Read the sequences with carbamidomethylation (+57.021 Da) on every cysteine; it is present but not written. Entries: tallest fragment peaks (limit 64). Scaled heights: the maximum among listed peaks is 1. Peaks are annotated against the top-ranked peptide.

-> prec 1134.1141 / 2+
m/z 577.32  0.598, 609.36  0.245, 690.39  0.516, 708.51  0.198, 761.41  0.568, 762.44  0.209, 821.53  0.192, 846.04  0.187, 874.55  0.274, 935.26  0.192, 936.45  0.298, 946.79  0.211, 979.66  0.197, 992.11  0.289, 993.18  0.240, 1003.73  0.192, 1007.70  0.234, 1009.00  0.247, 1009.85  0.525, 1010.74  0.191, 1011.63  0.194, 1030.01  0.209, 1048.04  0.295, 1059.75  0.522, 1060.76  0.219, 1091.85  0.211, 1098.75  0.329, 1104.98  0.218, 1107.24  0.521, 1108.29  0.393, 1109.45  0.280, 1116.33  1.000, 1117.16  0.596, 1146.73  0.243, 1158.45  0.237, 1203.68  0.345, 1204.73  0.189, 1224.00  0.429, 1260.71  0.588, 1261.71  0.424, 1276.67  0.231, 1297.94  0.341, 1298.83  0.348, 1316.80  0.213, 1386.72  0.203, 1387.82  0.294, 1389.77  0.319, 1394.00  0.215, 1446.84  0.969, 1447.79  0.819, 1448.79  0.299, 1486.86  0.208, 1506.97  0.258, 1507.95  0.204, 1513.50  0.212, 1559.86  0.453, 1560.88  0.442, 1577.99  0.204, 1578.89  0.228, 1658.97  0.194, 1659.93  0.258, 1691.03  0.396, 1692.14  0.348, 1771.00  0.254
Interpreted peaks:
m/z 577.32: y5
m/z 690.39: y6 +I
m/z 761.41: y7 +A
m/z 874.55: y8 +L
m/z 1059.75: y11 +GGA
m/z 1146.73: y12 +S
m/z 1203.68: y13 +G
m/z 1260.71: y14 +G
m/z 1389.77: y15 +E
m/z 1446.84: y16 +G
m/z 1559.86: y17 +I
m/z 1658.97: y18 +V
m/z 609.36: b6
m/z 708.51: b7 +V
m/z 1007.70: b10 +IGE
m/z 1394.00: b16
m/z 1506.97: b17 +L
m/z 1577.99: b18 +A
m/z 1691.03: b19 +I
m/z 979.66: a10 or y21²⁺
m/z 762.44: y7 M+1
m/z 1060.76: y11 M+1
m/z 1204.73: y13 M+1
m/z 1261.71: y14 M+1
m/z 1447.79: y16 M+1
m/z 1507.95: b17 M+1
m/z 1560.88: y17 M+1
m/z 1578.89: b18 M+1
m/z 1692.14: b19 M+1
Match: VPIISVVIGEGGSGGALAIGCANR
ID confidence: high
Mods: only the fixed ones; Elemental formula: C97H167N29O31S; Precursor error: +1.5 ppm; Bond coverage: 12 of 23; Protein match: acetyl-CoA carboxytransferase (CHLRE_12g519100v5, A8J646); Species: Chlamydomonas reinhardtii; Residues the ladder does not order: V1-V6, G14-A16, G20-R24

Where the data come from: The material is from Chlamydomonas reinhardtii. Recorded for this sample: run type: fraction series; strain: UTEX 2337 (cell wall-less); material: whole cells; extract: nuclear extract (CelLytic PN kit); method: size exclusion fractionation (BioSep-SEC-s4000), Orbitrap Fusion; fraction: 27. The enzyme used for digestion was trypsin. Fragment masses are of low resolution, good to about 0.5 m/z.